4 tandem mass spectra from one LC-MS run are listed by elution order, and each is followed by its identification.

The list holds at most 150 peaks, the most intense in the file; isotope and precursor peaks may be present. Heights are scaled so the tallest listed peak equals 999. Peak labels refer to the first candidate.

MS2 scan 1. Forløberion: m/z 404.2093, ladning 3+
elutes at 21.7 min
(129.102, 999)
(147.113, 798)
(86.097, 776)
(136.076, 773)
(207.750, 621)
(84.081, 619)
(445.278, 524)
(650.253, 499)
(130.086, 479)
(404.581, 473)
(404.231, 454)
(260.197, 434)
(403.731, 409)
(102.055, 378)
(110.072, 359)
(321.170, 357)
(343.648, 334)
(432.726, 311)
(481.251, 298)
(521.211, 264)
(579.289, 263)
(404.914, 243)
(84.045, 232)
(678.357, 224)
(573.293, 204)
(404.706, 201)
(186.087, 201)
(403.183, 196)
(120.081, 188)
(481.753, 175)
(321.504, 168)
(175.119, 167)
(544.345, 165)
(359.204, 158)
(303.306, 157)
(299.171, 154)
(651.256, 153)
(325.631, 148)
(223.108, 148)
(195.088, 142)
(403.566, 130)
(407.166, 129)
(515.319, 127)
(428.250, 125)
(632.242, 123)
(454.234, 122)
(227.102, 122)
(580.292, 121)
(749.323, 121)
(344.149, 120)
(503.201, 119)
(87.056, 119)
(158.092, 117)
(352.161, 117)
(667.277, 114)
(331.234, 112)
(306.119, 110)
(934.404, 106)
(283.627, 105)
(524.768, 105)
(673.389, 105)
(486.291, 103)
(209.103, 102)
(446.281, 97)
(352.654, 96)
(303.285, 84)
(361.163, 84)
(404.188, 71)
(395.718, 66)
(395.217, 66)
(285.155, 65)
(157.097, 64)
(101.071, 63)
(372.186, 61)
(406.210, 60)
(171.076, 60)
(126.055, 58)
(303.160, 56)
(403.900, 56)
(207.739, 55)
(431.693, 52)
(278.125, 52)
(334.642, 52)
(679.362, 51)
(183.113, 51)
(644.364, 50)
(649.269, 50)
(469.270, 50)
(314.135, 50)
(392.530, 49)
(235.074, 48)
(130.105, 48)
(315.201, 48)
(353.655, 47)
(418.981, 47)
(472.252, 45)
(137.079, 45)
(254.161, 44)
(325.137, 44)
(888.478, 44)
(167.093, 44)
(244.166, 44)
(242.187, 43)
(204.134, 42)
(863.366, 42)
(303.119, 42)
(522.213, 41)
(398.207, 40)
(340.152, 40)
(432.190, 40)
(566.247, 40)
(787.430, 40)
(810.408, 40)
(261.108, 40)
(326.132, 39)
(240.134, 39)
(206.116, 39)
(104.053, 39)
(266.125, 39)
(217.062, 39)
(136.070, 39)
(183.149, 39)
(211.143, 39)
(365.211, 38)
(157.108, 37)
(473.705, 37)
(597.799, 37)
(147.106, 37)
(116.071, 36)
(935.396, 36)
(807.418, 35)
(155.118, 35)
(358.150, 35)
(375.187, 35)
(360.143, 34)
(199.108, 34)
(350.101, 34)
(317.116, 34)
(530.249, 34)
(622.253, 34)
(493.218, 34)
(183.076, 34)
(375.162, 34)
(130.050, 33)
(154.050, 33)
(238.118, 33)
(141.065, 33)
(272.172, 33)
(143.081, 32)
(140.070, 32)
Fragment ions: 147.11 (y1 +K), 260.20 (y2 +I), 331.23 (y3 +A), 445.28 (y4 +N), 544.35 (y5 +V), 673.39 (y6 +E), 787.43 (y7 +N), 888.48 (y8 +T), 186.09 (b2 +QG), 667.28 (b6), 129.10 (y1-H2O), 130.09 (y1-NH3), 242.19 (y2-H2O), 428.25 (y4-NH3), 306.12 (b3-NH3), 407.17 (b4-NH3), 521.21 (b5-NH3), 261.11 (b5-NH3++), 649.27 (b6-H2O), 650.25 (b6-NH3), 325.14 (b6-H2O++), 325.63 (b6-NH3++), 749.32 (b7-NH3), 375.16 (b7-NH3++), 863.37 (b8-NH3), 431.69 (b8-H2O++), 934.40 (b9-NH3), 101.07 (a1), 158.09 (a2), 398.21 (p-H2O+++), 285.16 (int. VNA), 299.17 (int. NAI), 84.05 (E-H2O immonium), 84.08 (K-NH3 immonium), 86.10 (L/I immonium), 87.06 (N immonium), 102.06 (E immonium), 110.07 (H immonium), 130.11 (y1-H2O M+1), 326.13 (b6-NH3++ M+1), 446.28 (y4 M+1), 522.21 (b5-NH3 M+1), 651.26 (b6-NH3 M+1)
Interpretation: QGHTNEVNAIK
Confidence: 99%
Next best: nothing close
Calculated mass: 1209.6102 Da; Intensity explained: 44%; Cleavages seen: 9 of 10

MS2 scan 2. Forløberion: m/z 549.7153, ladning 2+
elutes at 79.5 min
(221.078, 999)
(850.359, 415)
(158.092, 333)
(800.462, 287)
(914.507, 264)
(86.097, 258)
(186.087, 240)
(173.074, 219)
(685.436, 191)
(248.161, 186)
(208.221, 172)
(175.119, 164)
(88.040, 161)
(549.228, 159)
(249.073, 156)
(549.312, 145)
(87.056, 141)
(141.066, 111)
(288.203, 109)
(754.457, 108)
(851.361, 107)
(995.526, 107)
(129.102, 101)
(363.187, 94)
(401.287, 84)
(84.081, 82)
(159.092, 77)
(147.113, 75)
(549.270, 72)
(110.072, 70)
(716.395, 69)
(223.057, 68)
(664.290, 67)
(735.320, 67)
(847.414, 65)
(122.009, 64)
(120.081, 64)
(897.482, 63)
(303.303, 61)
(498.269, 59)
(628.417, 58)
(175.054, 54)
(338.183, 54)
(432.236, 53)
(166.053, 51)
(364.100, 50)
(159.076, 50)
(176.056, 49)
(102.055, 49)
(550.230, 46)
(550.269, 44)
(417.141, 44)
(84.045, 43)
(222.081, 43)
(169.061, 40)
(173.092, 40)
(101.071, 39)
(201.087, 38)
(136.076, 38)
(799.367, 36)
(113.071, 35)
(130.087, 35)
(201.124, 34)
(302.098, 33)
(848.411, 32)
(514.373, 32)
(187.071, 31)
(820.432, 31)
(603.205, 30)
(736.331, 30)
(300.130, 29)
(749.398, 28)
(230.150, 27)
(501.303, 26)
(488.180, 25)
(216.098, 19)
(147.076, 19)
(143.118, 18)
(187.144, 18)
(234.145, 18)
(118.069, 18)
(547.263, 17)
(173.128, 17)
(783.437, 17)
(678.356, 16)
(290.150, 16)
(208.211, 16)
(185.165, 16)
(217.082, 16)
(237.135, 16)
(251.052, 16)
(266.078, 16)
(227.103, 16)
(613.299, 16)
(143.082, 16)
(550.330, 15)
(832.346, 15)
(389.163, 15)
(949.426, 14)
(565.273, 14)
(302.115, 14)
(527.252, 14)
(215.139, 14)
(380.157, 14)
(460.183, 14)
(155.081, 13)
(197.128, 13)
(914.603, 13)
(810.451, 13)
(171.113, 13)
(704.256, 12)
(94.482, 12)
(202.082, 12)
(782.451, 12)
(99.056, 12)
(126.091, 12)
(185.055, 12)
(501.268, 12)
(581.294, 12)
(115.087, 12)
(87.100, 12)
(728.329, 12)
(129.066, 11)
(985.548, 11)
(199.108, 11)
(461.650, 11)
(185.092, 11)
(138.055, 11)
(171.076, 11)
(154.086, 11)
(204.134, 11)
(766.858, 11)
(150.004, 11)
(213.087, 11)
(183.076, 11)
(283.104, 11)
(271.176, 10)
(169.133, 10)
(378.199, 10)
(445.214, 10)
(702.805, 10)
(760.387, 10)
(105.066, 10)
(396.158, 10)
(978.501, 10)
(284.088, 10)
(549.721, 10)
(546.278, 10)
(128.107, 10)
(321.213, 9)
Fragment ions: 147.11 (y1 +K), 248.16 (y2 +T), 363.19 (y3 +D), 664.29 (y5 +DW), 850.36 (y7 +DA), 949.43 (y8 +V), 249.07 (b2 +C(+45.99)V), 364.10 (b3 +D), 129.10 (y1-H2O), 130.09 (y1-NH3), 230.15 (y2-H2O), 832.35 (y7-H2O), 122.01 (a1), 221.08 (a2), 302.10 (int. DAD), 417.14 (int. DWD), 488.18 (int. DADW), 84.08 (K-NH3 immonium), 88.04 (D immonium), 159.09 (W immonium), 222.08 (a2 M+1), 851.36 (y7 M+1)
Interpretation: C(+45.99)VDADWDTK
Confidence: 99%
Next best: nothing close
Calculated mass: 1097.4158 Da; Intensity explained: 33%; Cleavages seen: 7 of 8

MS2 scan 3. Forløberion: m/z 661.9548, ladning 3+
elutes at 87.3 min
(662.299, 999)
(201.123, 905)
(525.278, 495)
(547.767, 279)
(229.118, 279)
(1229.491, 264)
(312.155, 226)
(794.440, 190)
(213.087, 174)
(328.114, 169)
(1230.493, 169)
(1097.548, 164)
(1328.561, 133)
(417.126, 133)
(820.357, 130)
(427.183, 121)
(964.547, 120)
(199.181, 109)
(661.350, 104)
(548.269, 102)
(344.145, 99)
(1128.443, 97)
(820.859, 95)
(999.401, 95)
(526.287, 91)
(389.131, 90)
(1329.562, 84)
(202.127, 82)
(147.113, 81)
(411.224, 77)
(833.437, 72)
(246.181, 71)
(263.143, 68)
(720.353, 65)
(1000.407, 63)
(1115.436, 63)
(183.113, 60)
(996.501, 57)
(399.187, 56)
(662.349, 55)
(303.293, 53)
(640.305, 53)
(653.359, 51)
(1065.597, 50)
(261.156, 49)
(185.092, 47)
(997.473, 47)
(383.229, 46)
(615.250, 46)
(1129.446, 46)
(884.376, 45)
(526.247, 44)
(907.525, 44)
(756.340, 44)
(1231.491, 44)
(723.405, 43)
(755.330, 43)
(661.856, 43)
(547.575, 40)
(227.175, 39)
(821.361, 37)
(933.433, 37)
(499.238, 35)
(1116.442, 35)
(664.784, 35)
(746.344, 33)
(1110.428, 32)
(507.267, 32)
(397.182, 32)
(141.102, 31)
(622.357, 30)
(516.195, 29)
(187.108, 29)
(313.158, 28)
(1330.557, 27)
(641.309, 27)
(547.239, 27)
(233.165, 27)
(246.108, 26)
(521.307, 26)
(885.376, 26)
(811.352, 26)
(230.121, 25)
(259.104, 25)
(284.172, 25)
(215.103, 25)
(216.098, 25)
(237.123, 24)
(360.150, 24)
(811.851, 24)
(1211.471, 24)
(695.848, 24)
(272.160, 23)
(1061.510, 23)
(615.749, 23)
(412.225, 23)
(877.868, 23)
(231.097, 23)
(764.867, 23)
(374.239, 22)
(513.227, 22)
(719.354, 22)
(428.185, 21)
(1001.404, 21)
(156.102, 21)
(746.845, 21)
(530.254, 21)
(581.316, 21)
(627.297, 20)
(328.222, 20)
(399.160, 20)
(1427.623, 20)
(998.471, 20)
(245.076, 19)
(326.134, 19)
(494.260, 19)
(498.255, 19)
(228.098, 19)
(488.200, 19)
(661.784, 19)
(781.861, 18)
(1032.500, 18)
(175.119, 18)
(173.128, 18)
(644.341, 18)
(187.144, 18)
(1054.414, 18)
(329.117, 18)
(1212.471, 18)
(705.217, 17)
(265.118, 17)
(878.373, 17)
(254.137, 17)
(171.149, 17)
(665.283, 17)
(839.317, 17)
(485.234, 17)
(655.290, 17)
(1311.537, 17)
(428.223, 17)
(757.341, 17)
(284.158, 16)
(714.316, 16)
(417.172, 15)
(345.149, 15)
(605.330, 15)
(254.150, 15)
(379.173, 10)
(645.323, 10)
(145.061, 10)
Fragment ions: 147.11 (y1 +K), 284.17 (y2 +H), 428.22 (y4 +GS), 525.28 (y5 +P), 263.14 (y5++), 640.31 (y6 +D), 755.33 (y7 +D), 884.38 (y8 +E), 999.40 (y9 +D), 1128.44 (y10 +E), 1229.49 (y11 +T), 615.25 (y11++), 1328.56 (y12 +V), 664.78 (y12++), 1427.62 (y13 +V), 714.32 (y13++), 820.36 (y15++ +PD), 547.24 (y15+++), 877.87 (y16++ +D), 229.12 (b2 +DL), 344.15 (b3 +D), 655.29 (b6 +PDV), 507.27 (y5-H2O), 254.14 (y5-H2O++), 1110.43 (y10-H2O), 1211.47 (y11-H2O), 1311.54 (y12-NH3), 811.35 (y15-H2O++), 326.13 (b3-H2O), 201.12 (a2), 627.30 (a6), 145.06 (int. GS), 185.09 (int. DP-CO), 187.11 (int. DV-CO), 213.09 (int. DP), 215.10 (int. DV), 231.10 (int. TE), 245.08 (int. ED), 312.16 (int. PDV), 328.11 (int. DPD), 379.17 (int. PGSH), 411.22 (int. PDVV), 427.18 (int. DPDV), 202.13 (a2 M+1), 230.12 (b2 M+1), 313.16 (int. PDV M+1), 329.12 (int. DPD M+1), 345.15 (b3 M+1), 412.23 (int. PDVV M+1), 428.19 (int. DPDV M+1), 547.58 (y15+++ M+1), 615.75 (y11++ M+1), 641.31 (y6 M+1), 665.28 (y12++ M+1), 756.34 (y7 M+1), 757.34 (y7 M+2), 811.85 (y15-H2O++ M+1), 820.86 (y15++ M+1), 821.36 (y15++ M+2), 878.37 (y16++ M+1), 885.38 (y8 M+1), 1000.41 (y9 M+1), 1001.40 (y9 M+2), 1129.45 (y10 M+1), 1212.47 (y11-H2O M+1), 1230.49 (y11 M+1), 1231.49 (y11 M+2), 1329.56 (y12 M+1), 1330.56 (y12 M+2)
Interpretation: DLDPDVVTEDEDDPGSHK isolated at M+1
Confidence: 99%
Next best: nothing close
Calculated mass: 1981.8389 Da; Intensity explained: 53%; Cleavages seen: 14 of 17

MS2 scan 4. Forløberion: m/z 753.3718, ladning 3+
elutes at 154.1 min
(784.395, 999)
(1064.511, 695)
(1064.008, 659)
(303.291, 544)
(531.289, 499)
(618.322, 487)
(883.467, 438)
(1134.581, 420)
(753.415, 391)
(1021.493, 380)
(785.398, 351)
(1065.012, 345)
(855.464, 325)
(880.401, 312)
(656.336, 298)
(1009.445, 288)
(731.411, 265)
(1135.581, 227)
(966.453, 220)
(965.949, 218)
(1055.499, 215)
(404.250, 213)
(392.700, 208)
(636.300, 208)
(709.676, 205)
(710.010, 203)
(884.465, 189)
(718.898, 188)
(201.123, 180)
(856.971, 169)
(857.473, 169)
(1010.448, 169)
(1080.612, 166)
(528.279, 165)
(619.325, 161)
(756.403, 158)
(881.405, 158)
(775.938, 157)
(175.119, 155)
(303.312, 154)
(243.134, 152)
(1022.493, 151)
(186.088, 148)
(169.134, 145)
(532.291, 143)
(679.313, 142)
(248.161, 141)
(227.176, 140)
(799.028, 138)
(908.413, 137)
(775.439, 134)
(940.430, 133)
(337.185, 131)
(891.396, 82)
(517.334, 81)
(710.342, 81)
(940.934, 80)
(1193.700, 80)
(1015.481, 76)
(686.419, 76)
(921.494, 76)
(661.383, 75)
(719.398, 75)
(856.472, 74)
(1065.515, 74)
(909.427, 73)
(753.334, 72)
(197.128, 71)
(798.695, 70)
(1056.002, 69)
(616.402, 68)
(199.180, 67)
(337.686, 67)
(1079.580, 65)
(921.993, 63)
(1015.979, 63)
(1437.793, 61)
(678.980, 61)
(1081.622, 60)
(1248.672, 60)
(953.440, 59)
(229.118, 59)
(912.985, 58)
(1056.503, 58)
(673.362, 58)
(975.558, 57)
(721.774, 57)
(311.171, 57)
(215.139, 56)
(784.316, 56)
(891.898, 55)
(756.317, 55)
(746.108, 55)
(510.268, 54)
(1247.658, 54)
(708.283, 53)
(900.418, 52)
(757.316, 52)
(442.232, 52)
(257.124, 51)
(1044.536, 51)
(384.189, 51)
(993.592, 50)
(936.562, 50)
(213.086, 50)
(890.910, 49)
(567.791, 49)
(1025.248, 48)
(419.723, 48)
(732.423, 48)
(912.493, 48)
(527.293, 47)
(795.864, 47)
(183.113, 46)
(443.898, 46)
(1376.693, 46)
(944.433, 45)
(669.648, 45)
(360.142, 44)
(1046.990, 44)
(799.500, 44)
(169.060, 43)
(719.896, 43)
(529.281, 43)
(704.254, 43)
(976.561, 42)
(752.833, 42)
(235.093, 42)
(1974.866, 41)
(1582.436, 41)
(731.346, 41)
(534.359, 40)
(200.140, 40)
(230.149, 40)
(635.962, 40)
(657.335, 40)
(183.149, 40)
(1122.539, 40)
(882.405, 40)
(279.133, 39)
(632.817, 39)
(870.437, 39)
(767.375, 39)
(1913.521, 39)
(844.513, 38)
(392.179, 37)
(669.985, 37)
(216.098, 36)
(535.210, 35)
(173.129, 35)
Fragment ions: 175.12 (y1 +R), 531.29 (y5), 618.32 (y6 +S), 731.41 (y7 +L), 880.40 (y8 +C(+45.99)), 1009.45 (y9 +E), 1122.54 (y10 +L), 1015.48 (y18++), 227.18 (b2 +II), 1021.49 (b9), 1134.58 (b10 +L), 567.79 (b10++), 1247.66 (b11 +L), 1376.69 (b12 +E), 731.35 (y13-H2O++), 795.86 (y14-H2O++), 199.18 (a2), 532.29 (y5 M+1), 619.33 (y6 M+1), 881.41 (y8 M+1), 882.41 (y8 M+2), 1010.45 (y9 M+1), 1015.98 (y18++ M+1), 1022.49 (b9 M+1), 1135.58 (b10 M+1), 1248.67 (b11 M+1)
Interpretation: IIGVHQEDELLEC(+45.99)LSPATSR isolated at M+2
Confidence: 90%
Next best: nothing close
Calculated mass: 2255.0926 Da; Intensity explained: 24%; Cleavages seen: 9 of 19

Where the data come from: The sample was taken from Mus musculus. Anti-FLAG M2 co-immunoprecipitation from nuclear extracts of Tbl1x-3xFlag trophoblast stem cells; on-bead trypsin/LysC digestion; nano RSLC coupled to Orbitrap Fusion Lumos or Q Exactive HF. The sample: strain: TSGFP trophoblast stem cell line; material: trophoblast stem cells; genotype: Tbl1x-3xFlag overexpression; treatment: PD0325901; dose: 3 µM; extract: anti-FLAG co-immunoprecipitation of nuclear extract, on-bead digest; method: Q Exactive HF. The digestion used trypsin. Fragmented using HCD.